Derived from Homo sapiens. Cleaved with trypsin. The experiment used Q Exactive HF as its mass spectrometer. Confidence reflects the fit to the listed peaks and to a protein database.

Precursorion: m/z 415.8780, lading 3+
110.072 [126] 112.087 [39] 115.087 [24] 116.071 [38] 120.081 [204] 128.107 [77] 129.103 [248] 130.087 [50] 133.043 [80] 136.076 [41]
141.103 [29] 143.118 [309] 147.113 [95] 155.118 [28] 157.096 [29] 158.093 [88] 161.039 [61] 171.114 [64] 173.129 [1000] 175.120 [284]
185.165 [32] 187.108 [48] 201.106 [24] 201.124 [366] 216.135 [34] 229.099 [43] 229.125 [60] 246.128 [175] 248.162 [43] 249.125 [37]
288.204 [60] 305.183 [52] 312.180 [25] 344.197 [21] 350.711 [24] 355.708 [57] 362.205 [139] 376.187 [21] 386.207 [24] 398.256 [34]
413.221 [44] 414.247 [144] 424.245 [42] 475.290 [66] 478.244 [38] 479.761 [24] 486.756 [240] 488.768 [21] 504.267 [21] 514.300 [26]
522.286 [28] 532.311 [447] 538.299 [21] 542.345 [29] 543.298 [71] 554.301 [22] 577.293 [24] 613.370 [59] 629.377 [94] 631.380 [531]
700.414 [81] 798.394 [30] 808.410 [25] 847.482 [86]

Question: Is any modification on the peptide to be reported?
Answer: Yes, this peptide has carbamidomethylation on C1.

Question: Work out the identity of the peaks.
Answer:
y1 +R: 175.120
y2 +H: 312.180
y4 +EL: 554.301
y5²⁺ +R: 355.708
y6²⁺ +D: 413.221
y7²⁺ +F: 486.756
y8²⁺ +I: 543.298
y1-NH3: 158.093
y6-NH3: 808.410
y7-NH3²⁺: 478.244
a1: 133.043
a2: 246.128
IFD internal: 376.187
Imm-H: 110.072
Imm-R-NH3: 112.087
Imm-F: 120.081

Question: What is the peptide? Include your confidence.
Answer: C[+57.0215]IFDRELHR
Certainty: 99%